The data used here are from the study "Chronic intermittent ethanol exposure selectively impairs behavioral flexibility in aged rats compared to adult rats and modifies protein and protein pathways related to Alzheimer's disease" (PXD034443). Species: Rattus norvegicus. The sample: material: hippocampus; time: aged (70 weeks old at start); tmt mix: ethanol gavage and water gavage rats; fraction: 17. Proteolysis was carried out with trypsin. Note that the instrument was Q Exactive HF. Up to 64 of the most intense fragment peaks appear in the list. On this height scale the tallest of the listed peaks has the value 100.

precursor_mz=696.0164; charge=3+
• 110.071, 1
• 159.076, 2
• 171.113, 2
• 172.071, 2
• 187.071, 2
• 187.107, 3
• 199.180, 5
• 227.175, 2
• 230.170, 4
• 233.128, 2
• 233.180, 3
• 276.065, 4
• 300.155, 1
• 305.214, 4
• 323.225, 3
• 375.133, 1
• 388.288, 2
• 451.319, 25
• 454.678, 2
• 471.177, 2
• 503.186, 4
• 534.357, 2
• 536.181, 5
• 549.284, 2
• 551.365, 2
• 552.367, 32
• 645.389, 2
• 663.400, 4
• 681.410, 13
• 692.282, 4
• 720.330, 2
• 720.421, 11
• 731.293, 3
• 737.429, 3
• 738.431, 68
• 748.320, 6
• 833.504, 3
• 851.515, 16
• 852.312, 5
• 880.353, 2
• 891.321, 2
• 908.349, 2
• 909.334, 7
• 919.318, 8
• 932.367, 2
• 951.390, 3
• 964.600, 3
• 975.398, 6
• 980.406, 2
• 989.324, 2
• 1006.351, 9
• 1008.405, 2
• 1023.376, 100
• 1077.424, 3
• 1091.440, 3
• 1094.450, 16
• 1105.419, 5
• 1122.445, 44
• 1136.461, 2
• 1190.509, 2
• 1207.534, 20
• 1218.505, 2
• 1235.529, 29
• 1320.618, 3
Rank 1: NGC[Carbamidomethyl]RPYC[Carbamidomethyl]DVLIGETK[TMTpro] (prob. 99%)
Modifications: carbamidomethylation on C3, carbamidomethylation on C7 and a TMTpro tag on K15; Share of listed intensity explained: 85%; Bond coverage: 10 of 14; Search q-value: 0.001; Taxon: Rattus norvegicus
Peaks accounted for:
159.076,GE-CO internal
171.113,IG internal
172.071,b2
187.071,GE internal
199.180,LI-CO internal
227.175,LI internal
276.065,C[Carbamidomethyl]D internal
300.155,IGE internal
305.214,intact tag
375.133,C[Carbamidomethyl]DV internal
451.319,y1
454.678,b7++
471.177,b4-NH3
503.186,b8-H2O++
534.357,y2-H2O
536.181,PYC[Carbamidomethyl]D internal
552.367,y2
663.400,y3-H2O
681.410,y3
720.421,y4-H2O
731.293,b6-NH3
738.431,y4
748.320,b6
833.504,y5-H2O
851.515,y5
880.353,a7
891.321,b7-NH3
908.349,b7
964.600,y6
1006.351,b8-NH3
1023.376,b8
1094.450,a9
1105.419,b9-NH3
1122.445,b9
1207.534,a10
1218.505,b10-NH3
1235.529,b10